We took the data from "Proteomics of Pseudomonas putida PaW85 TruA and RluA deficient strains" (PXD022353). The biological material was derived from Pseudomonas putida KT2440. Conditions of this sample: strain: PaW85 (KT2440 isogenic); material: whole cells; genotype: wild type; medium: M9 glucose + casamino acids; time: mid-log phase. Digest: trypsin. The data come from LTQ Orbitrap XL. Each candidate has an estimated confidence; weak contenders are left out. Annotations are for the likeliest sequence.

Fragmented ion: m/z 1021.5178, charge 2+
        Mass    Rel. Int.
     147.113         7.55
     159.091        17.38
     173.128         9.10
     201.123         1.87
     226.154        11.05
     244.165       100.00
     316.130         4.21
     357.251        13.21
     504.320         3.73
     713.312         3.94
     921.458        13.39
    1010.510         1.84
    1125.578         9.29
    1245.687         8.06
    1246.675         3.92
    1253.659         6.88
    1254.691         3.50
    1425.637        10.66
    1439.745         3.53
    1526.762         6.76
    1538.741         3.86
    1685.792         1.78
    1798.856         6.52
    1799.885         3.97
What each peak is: y1 at 147.113, imm. W at 159.091, a2 at 173.128, b2 at 201.123, y2-H2O at 226.154, y2 at 244.165, int WE at 316.130, y3 at 357.251, y4 at 504.320, b11++ at 713.312, y14++ at 921.458, y9 at 1125.578, y10 at 1253.659, b11 at 1425.637, y11 at 1439.745, y12 at 1526.762, b12 at 1538.741, b13 at 1685.792, b14 at 1798.856
Top hit: TVWESWKESYEIFLPK (99%)
PTMs: none; Calculated monoisotopic mass: 2041.0197 Da; Protein match: Cytochrome C (PP_1659, Q88MB5); Location: 86-101; Residues whose order the peaks leave open: T1-V2, W3-E4, E8-E11